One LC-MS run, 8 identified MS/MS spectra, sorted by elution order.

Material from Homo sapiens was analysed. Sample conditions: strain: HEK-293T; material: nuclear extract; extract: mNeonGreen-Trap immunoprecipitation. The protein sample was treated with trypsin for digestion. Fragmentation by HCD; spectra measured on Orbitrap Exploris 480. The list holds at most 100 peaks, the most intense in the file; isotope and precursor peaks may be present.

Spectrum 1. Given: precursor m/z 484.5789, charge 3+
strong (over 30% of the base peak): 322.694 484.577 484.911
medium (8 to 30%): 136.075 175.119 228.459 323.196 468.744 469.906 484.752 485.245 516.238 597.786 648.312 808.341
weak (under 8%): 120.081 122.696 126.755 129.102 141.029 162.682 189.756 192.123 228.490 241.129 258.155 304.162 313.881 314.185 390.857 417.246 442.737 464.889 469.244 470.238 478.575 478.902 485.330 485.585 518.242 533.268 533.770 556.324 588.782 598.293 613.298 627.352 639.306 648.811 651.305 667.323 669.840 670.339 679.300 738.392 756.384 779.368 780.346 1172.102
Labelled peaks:
136.075 → Y immonium
175.119 → y1
241.129 → b2-NH3
258.155 → b2
304.162 → y2
314.185 → y5-NH3++
322.694 → y5++
323.196 → y5++ isotope
417.246 → y3
468.744 → y7++
469.244 → y7++ isotope
478.575 → p-H2O+++
478.902 → p-NH3+++
484.577 → p+++
484.911 → p+++ isotope
485.245 → p+++ 2nd isotope
516.238 → b4
518.242 → b8++
533.268 → y8++
533.770 → y8++ isotope
556.324 → y4-NH3
588.782 → y9-H2O++
597.786 → y9++
598.293 → y9++ isotope
627.352 → y5-NH3
639.306 → b10++
651.305 → a5
667.323 → y10-NH3++
679.300 → b5
756.384 → y6-NH3
780.346 → a6
808.341 → b6
Proposed sequence: TREEYEARLER
Estimated confidence: high
Mods: none
Mass error: -1.1 ppm
Matched intensity: 75%
Source protein: Tyrosine-protein kinase BAZ1B (BAZ1B, Q9UIG0)
Position in protein: 34-44
Precursor neutral mass: 1450.715 Da

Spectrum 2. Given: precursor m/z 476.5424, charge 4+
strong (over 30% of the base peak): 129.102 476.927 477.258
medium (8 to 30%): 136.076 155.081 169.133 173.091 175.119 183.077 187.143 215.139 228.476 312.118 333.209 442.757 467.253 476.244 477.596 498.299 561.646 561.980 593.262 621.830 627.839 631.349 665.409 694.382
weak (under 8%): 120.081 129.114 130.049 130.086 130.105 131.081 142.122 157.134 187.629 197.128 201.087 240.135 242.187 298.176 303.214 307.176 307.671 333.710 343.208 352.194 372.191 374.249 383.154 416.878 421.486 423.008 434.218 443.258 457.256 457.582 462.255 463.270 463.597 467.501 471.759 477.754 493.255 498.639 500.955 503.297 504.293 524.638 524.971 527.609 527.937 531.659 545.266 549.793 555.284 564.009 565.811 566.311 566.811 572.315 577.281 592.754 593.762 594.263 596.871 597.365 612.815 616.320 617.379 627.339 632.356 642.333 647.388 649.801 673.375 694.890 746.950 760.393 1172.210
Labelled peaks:
129.114 → R immonium
175.119 → y1
187.143 → a2
197.128 → b2-H2O
215.139 → b2
333.209 → y6++
333.710 → y6++ isotope
343.208 → y3
423.008 → y16++++
498.299 → y14+++
597.365 → y17+++
665.409 → y6
746.950 → y14++
Proposed sequence: ITPVTVKAQTKAPPKPAR
Estimated confidence: fairly high
Mods: none
Mass error: -0.5 ppm
Matched intensity: 13%
Source protein: Nucleolar and coiled-body phosphoprotein 1 (NOLC1, Q14978)
Position in protein: 187-204
Precursor neutral mass: 1902.140 Da

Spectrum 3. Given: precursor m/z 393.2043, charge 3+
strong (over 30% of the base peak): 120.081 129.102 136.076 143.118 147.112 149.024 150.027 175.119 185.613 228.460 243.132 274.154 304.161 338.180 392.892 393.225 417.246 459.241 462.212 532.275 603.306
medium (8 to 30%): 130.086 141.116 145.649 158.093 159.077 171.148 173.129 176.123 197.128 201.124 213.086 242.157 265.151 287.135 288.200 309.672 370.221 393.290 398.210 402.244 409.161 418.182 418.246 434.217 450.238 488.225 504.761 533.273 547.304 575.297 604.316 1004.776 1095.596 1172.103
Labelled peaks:
158.093 → y1-NH3
175.119 → y1
176.123 → y1 isotope
287.135 → y2-NH3
304.161 → y2
417.246 → y3
418.246 → y3 isotope
434.217 → a4
462.212 → b4
532.275 → y4
533.273 → y4 isotope
547.304 → a5
575.297 → b5
603.306 → y5
Proposed sequence: GRM[Oxidation]TLADIER
Estimated confidence: high
Mods: oxidation on M3
Mass error: -0.9 ppm
Matched intensity: 34%
Source protein: Electrogenic aspartate/glutamate antiporter SLC25A13, mitochondrial (SLC25A13, Q9UJS0)
Position in protein: 283-292
Precursor neutral mass: 1176.591 Da

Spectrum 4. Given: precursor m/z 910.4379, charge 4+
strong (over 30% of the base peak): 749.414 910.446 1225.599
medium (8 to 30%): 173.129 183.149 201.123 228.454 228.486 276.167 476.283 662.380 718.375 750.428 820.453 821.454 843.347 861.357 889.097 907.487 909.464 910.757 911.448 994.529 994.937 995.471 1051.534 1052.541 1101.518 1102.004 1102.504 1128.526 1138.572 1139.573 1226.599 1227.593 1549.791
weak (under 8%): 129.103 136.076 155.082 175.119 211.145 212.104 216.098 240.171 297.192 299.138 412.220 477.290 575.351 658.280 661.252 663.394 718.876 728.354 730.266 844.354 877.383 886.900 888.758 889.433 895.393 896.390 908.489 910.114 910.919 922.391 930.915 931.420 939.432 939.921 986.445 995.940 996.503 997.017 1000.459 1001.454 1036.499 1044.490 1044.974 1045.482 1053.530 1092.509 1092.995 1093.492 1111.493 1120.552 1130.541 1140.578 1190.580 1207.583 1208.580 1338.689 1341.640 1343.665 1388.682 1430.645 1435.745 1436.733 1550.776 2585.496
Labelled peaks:
155.082 → GP internal
173.129 → a2
175.119 → y1
183.149 → PI-CO internal
201.123 → b2
211.145 → PI internal
212.104 → GGP internal
216.098 → ASG internal
276.167 → y2
412.220 → PADK internal
476.283 → y4
477.290 → y4 isotope
575.351 → y5
662.380 → y6
718.375 → y15++
718.876 → y15++ isotope
749.414 → y7
820.453 → y8
821.454 → y8 isotope
907.487 → y9
908.489 → y9 isotope
910.446 → p++++
994.529 → y10
996.503 → y22++
1036.499 → b23-H2O++
1051.534 → y11
1052.541 → y11 isotope
1120.552 → y12-H2O
1138.572 → y12
1139.573 → y12 isotope
1140.578 → y12 2nd isotope
1207.583 → b27++
1225.599 → y13
1226.599 → y13 isotope
1227.593 → y13 2nd isotope
1338.689 → y14
1388.682 → y31++
1435.745 → y15
1549.791 → y17
Proposed sequence: TVLCGTCGQPADKASASGSGAQVGGPISSGSSASSVTVTR
Estimated confidence: high
Mods: none
Mass error: -2.4 ppm
Matched intensity: 60%
Source protein: Prelamin-A/C (LMNA, P02545)
Position in protein: 585-624
Precursor neutral mass: 3637.722 Da

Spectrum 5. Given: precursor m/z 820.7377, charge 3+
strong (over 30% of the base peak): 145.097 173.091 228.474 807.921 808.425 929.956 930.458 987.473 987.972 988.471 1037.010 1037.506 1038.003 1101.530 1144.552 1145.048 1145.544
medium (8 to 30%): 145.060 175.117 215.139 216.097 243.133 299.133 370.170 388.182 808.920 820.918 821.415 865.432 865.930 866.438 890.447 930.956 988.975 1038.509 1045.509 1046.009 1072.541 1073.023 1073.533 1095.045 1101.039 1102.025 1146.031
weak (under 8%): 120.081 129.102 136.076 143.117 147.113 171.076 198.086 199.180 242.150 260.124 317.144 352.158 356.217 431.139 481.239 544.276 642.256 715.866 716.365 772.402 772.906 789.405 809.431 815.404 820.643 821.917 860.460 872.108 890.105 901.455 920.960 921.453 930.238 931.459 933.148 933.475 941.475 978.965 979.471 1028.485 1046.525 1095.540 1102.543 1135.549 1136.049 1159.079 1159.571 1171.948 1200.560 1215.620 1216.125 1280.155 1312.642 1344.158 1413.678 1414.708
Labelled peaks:
145.060 → SG internal
145.097 → a2
173.091 → b2
175.117 → y1
198.086 → ASG-H2O internal
215.139 → LT internal
216.097 → ASG internal
243.133 → LE internal
260.124 → b3
299.133 → b4-H2O
317.144 → b4
370.170 → b5-H2O
388.182 → b5
431.139 → DEDA internal
544.276 → y8++
715.866 → y11++
716.365 → y5
772.402 → y12++
772.906 → y12++ isotope
807.921 → y13++
808.425 → y13++ isotope
808.920 → y13++ 2nd isotope
865.432 → y14++
865.930 → y14++ isotope
866.438 → y14++ 2nd isotope
920.960 → y15-H2O++
921.453 → y15-NH3++
929.956 → y15++
930.458 → y15++ isotope
930.956 → y15++ 2nd isotope
931.459 → y15++ 3rd isotope
941.475 → y7-NH3
978.965 → y16-NH3++
979.471 → y16-NH3++ isotope
987.473 → y16++
987.972 → y16++ isotope
988.471 → y16++ 2nd isotope
988.975 → y16++ 3rd isotope
1028.485 → y17-NH3++
1037.010 → y17++
1037.506 → y17++ isotope
1038.003 → y17++ 2nd isotope
1038.509 → y17++ 3rd isotope
1072.541 → y18++
1101.039 → y19++
1135.549 → y20-H2O++
1136.049 → y20-H2O++ isotope
1144.552 → y20++
1145.048 → y20++ isotope
1145.544 → y20++ 2nd isotope
1312.642 → y10-NH3
1413.678 → y11-NH3
Proposed sequence: TASGAVDEDALTLEELEEQQRR
Estimated confidence: fairly high
Mods: none
Mass error: +5.6 ppm
Matched intensity: 73%
Source protein: Zinc finger CCHC domain-containing protein 8 (ZCCHC8, Q6NZY4)
Position in protein: 505-526
Precursor neutral mass: 2459.191 Da

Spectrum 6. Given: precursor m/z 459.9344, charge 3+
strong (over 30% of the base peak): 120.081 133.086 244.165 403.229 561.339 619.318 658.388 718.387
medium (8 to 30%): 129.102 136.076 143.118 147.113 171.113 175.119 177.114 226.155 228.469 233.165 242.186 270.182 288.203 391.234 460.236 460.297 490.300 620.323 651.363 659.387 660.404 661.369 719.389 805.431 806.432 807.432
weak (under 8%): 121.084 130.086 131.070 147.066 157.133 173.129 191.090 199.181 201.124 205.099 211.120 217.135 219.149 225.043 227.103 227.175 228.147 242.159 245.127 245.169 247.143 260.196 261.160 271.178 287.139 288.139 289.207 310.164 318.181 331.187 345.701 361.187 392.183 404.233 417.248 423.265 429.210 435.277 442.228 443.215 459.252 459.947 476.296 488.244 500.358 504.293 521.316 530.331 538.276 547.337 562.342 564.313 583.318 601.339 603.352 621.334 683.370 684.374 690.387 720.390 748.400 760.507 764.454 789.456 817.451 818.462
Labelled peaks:
120.081 → F immonium
121.084 → F immonium isotope
129.102 → y1-H2O
130.086 → y1-NH3
136.076 → Y immonium
143.118 → VA-CO internal
147.113 → y1
171.113 → VA internal
211.120 → b2-NH3
217.135 → FP-CO internal
219.149 → VF-CO internal
226.155 → y2-H2O
228.147 → b2
244.165 → y2
245.127 → FP internal
245.169 → y2 isotope
247.143 → VF internal
270.182 → VVA internal
310.164 → b5++
318.181 → AVF internal
391.234 → y3
392.183 → LYD internal
417.248 → VAVF internal
476.296 → a4
490.300 → y4
504.293 → b4
561.339 → y5
562.342 → y5 isotope
619.318 → b5
620.323 → b5 isotope
660.404 → y6
718.387 → b6
719.389 → b6 isotope
720.390 → b6 2nd isotope
789.456 → a7
817.451 → b7
Proposed sequence: ARLYDVVAVFPK
Estimated confidence: high
Mods: none
Mass error: -0.2 ppm
Matched intensity: 53%
Source protein: Ribonuclease P protein subunit p30 (RPP30, P78346)
Position in protein: 97-108
Precursor neutral mass: 1376.781 Da

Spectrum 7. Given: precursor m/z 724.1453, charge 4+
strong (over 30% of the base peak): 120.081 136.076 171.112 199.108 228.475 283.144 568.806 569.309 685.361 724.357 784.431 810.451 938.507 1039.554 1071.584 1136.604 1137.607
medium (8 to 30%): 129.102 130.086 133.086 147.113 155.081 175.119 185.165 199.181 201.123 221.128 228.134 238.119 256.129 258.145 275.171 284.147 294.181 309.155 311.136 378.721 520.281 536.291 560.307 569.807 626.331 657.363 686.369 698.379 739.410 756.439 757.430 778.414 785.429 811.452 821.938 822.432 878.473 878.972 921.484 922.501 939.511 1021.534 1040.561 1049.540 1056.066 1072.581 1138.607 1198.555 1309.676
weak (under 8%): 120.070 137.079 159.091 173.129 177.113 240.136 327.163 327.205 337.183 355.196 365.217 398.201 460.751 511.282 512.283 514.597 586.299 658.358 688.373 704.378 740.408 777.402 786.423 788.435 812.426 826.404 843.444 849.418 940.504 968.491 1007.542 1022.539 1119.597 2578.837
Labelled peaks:
120.081 → F immonium
129.102 → a2
130.086 → y1-NH3
147.113 → y1
159.091 → W immonium
238.119 → PGT-H2O internal
256.129 → PGT internal
258.145 → y2-NH3
275.171 → y2
355.196 → VPGT internal
460.751 → b10-H2O++
511.282 → b11-H2O++
520.281 → b11++
536.291 → y9++
657.363 → a7
685.361 → b7
686.369 → b7 isotope
756.439 → a8
778.414 → y13++
784.431 → b8
785.429 → b8 isotope
788.435 → y7
821.938 → y14++
878.473 → y15++
878.972 → y15++ isotope
921.484 → b10-NH3
938.507 → b10
939.511 → b10 isotope
1021.534 → b11-H2O
1022.539 → b11-H2O isotope
1039.554 → b11
1040.561 → b11 isotope
1071.584 → y9
1072.581 → y9 isotope
1309.676 → y11
Proposed sequence: VGRVGSEVPGTVISFVTHPWDVSLVQK
Estimated confidence: high
Mods: none
Mass error: +0.8 ppm
Matched intensity: 40%
Source protein: Probable ATP-dependent RNA helicase DDX28 (DDX28, Q9NUL7)
Position in protein: 488-514
Precursor neutral mass: 2892.552 Da

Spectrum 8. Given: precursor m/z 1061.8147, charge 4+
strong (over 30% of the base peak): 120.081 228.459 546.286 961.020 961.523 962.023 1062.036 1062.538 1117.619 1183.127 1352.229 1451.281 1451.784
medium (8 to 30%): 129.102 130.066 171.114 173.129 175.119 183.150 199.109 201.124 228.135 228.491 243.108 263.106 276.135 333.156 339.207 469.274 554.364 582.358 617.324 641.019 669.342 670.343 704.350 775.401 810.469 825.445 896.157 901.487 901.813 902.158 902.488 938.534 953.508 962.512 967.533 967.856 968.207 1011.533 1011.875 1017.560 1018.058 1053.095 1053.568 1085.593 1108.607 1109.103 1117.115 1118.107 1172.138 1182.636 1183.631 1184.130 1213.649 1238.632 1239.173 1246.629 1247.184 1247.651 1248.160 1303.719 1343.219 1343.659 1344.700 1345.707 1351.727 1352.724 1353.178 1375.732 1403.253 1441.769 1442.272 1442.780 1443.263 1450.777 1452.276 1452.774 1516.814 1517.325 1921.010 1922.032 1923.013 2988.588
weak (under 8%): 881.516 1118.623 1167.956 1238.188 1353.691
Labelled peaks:
120.081 → F immonium
129.102 → y1-H2O
171.114 → PT-CO internal
199.109 → PT internal
228.135 → NI internal
243.108 → QN internal
276.135 → FQ internal
333.156 → GFQ internal
469.274 → b4
546.286 → y6
554.364 → a5
582.358 → b5
617.324 → y7
641.019 → y19+++
669.342 → PIQMQA internal
704.350 → y8
775.401 → y9
810.469 → b7
881.516 → b8
901.487 → y26+++
938.534 → b9
961.020 → y19++
961.523 → y19++ isotope
962.023 → y19++ 2nd isotope
967.533 → y28+++
1017.560 → y20++
1018.058 → y20++ isotope
1053.095 → y21++
1085.593 → b10
1108.607 → y22-NH3++
1109.103 → y22-NH3++ isotope
1117.115 → y22++
1117.619 → y22++ isotope
1182.636 → y23++
1213.649 → b11
1343.219 → y26-NH3++
1344.700 → b12
1345.707 → b12 isotope
1351.727 → y26++
1352.229 → y26++ isotope
1352.724 → y26++ 2nd isotope
1441.769 → b13
1442.780 → b13 isotope
1450.777 → y28++
1451.281 → b26++
1451.784 → b26++ isotope
1452.276 → b26++ 2nd isotope
1452.774 → b26++ 3rd isotope
1921.010 → y19
Proposed sequence: LLQNILDAGFQMPTPIQMQAIPVMLHGRELLASAPTGSGK
Estimated confidence: high
Mods: none
Mass error: -0.5 ppm
Matched intensity: 56%
Source protein: Probable ATP-dependent RNA helicase DDX52 (DDX52, Q9Y2R4)
Position in protein: 176-215
Precursor neutral mass: 4243.230 Da